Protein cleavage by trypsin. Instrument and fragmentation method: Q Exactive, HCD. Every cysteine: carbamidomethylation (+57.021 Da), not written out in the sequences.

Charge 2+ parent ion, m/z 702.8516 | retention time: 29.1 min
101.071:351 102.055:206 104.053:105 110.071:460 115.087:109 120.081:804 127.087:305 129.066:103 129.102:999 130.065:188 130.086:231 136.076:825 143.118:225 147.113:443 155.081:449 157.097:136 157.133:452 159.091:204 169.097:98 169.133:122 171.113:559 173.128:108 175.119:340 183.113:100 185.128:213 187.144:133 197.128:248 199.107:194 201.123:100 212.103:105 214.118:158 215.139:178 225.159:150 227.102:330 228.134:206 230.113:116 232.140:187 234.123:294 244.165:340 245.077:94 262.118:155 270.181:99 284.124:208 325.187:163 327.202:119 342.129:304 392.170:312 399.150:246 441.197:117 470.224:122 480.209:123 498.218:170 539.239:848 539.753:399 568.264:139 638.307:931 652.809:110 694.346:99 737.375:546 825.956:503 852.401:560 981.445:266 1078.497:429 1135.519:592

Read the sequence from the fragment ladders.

The precursor, m/z 702.8516 with charge state 2+, has neutral mass 1403.689 Da.

y series (read from the C-terminus; start 19.018, water plus a proton):
y1 175.119: +156.101 = R
y2 232.140: +57.021 = G
y3 392.170: +160.030 = C(+57.02)
y4 539.239: +147.069 = F
y5 638.307: +99.068 = V
y6 737.375: +99.068 = V
y7 852.401: +115.026 = D
y8 981.445: +129.044 = E
y9 1078.497: +97.052 = P
y10 1135.519: +57.022 = G
How far from the last y ion to MH+? 269.18 = possibly L/I + R (order not shown)

Series: b; read from: N-terminus; start: a proton (1.007):
b2 171.113: +170.106 = possibly A + V, or G + L/I (order not shown)
b3 270.181: +99.068 = V
b4 327.202: +57.021 = G

Partial sequence: (170.106 Da)VGPEDVVFCGR.

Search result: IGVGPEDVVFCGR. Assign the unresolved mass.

- IG: calculated 170.106, observed 170.106
Whole peptide: calculated 1403.687 Da, measured 1403.689.

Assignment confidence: confident, 99%
Fragment ions: 129.102 (internal-GV-CO), 638.307 (y5), 539.239 (y4), 120.081 (immonium F), 1135.519 (y10), 852.401 (y7), 171.113 (b2), 737.375 (y6), 155.081 (internal-GP), 1078.497 (y9), 539.753 (y9^2), 175.119 (y1), 227.102 (internal-PE), 392.170 (y3), 127.087 (internal-GP-CO), 342.129 (internal-PED), 981.445 (y8), 399.150 (internal-GPED), 143.118 (a2), 284.124 (internal-GPE), 102.055 (immonium E), 199.107 (internal-PE-CO), 232.140 (y2), 214.118 (internal-GVG), 568.264 (y10^2), 157.097 (internal-GV), 327.202 (b4), 441.197 (internal-PEDV), 270.181 (b3), 245.077 (internal-ED)